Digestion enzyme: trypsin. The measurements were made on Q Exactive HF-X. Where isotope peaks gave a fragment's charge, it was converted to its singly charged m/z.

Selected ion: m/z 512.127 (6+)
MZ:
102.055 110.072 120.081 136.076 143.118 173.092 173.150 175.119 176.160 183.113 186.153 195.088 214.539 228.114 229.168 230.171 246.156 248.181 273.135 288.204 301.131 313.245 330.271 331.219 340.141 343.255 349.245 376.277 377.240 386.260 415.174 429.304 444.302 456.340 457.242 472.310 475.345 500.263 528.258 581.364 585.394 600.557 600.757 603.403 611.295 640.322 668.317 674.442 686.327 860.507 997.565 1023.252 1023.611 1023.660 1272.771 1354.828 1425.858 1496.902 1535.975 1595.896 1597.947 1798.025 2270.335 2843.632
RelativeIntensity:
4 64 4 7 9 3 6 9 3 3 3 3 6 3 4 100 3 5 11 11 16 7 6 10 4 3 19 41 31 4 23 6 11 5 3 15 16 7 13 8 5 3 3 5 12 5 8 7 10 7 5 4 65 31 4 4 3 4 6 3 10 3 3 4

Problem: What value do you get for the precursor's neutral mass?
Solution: Using (m/z − 1.00728) × 6, the mass is 3066.718 Da.

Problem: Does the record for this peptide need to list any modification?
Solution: Yes. The peptide carries the following: a TMT 6/10/11-plex tag on K10, a TMT 6/10/11-plex tag on K16 and a TMT 6/10/11-plex tag on K23.

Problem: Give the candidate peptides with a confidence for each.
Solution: HYGGLTGLNK(tmt)AETAAK(tmt)HGEAQVK(tmt)
Estimated probability: 99%
Next best: none found

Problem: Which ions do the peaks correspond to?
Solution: 102.055: imm. E, 110.072: imm. H, 136.076: imm. Y, 230.171: tag ion, 273.135: a2, 301.131: b2, 340.141: b3-H2O, 376.277: y1, 415.174: b4, 475.345: y2, 500.263: a5, 528.258: b5, 585.394: y3-H2O, 603.403: y3, 611.295: b6-H2O, 668.317: b7-H2O, 674.442: y4, 686.327: b7, 860.507: y6, 997.565: y7, 1023.252: precursor+++, 1354.828: y8, 1425.858: y9, 1496.902: y10, 1597.947: y11, 1798.025: y13

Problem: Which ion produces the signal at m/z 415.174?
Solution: m/z 415.174, ion b4, the first 4 residues (HYGG), charge 1+.

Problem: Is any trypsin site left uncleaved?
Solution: The number of missed sites is 2: after K10 and K16.

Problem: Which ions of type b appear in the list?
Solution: b2, b4, b5 and b7.

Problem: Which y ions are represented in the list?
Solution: y1, y2, y3, y4, y6, y7, y8, y9, y10, y11 and y13.